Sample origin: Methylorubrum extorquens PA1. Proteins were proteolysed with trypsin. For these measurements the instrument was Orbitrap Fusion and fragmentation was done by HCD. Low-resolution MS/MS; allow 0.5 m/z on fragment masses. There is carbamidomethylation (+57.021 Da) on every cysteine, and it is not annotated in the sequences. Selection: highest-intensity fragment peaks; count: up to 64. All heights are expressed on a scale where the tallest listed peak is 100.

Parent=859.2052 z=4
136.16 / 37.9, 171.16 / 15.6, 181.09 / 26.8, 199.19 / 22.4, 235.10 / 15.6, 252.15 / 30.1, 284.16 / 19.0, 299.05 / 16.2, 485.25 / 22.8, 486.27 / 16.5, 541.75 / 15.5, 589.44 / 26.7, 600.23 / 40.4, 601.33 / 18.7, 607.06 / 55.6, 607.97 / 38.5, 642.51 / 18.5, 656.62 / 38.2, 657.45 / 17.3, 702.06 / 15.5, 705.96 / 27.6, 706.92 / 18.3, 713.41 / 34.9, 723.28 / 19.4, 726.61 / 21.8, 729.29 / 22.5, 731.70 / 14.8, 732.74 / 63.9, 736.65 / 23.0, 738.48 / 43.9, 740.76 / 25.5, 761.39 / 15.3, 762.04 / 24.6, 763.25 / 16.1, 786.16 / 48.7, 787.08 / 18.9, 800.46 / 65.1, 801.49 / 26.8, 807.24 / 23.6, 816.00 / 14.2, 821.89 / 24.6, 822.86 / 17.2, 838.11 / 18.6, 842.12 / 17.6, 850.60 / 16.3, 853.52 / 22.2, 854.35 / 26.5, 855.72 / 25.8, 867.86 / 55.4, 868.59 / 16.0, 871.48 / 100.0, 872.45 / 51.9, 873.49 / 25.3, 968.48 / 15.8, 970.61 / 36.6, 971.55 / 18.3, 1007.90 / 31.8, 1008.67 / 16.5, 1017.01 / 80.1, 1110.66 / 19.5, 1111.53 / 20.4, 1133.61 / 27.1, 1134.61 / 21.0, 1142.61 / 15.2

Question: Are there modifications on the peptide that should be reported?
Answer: No, there is none to report.

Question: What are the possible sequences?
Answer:
#1 AVVHSIPKPVALVVCYPSNPTAYVASLDFYR	99%

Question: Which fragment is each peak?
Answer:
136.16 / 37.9 [immonium Y], 171.16 / 15.6 [b2], 181.09 / 26.8 [?], 199.19 / 22.4 [?], 235.10 / 15.6 [?], 252.15 / 30.1 [?], 284.16 / 19.0 [?], 299.05 / 16.2 [?], 485.25 / 22.8 [y3], 486.27 / 16.5 [?], 541.75 / 15.5 [?], 589.44 / 26.7 [b6-H2O], 600.23 / 40.4 [y4], 601.33 / 18.7 [y4 iso1], 607.06 / 55.6 [b12^2+], 607.97 / 38.5 [?], 642.51 / 18.5 [?], 656.62 / 38.2 [b13^2+], 657.45 / 17.3 [?], 702.06 / 15.5 [y12^2+], 705.96 / 27.6 [b14^2+], 706.92 / 18.3 [?], 713.41 / 34.9 [y5], 723.28 / 19.4 [?], 726.61 / 21.8 [?], 729.29 / 22.5 [?], 731.70 / 14.8 [?], 732.74 / 63.9 [?], 736.65 / 23.0 [?], 738.48 / 43.9 [?], 740.76 / 25.5 [?], 761.39 / 15.3 [?], 762.04 / 24.6 [?], 763.25 / 16.1 [?], 786.16 / 48.7 [b15^2+], 787.08 / 18.9 [?], 800.46 / 65.1 [y6], 801.49 / 26.8 [y6 iso1], 807.24 / 23.6 [?], 816.00 / 14.2 [?], 821.89 / 24.6 [?], 822.86 / 17.2 [?], 838.11 / 18.6 [?], 842.12 / 17.6 [y15-H2O^2+], 850.60 / 16.3 [?], 853.52 / 22.2 [?], 854.35 / 26.5 [?], 855.72 / 25.8 [?], 867.86 / 55.4 [b16^2+], 868.59 / 16.0 [?], 871.48 / 100.0 [y7], 872.45 / 51.9 [y7 iso1], 873.49 / 25.3 [?], 968.48 / 15.8 [?], 970.61 / 36.6 [y8], 971.55 / 18.3 [y8 iso1], 1007.90 / 31.8 [?], 1008.67 / 16.5 [?], 1017.01 / 80.1 [b19^2+], 1110.66 / 19.5 [?], 1111.53 / 20.4 [y19^2+], 1133.61 / 27.1 [y9], 1134.61 / 21.0 [y9 iso1], 1142.61 / 15.2 [?]

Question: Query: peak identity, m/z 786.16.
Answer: The annotation at m/z 786.16 is b15^2+, which stands for the first 15 residues (AVVHSIPKPVALVVC), charge 2+.

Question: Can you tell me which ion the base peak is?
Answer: At m/z 871.48 the ion is y7, which denotes the last 7 residues (ASLDFYR), charge 1+.

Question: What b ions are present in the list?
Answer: b2, b12, b13, b14, b15, b16 and b19.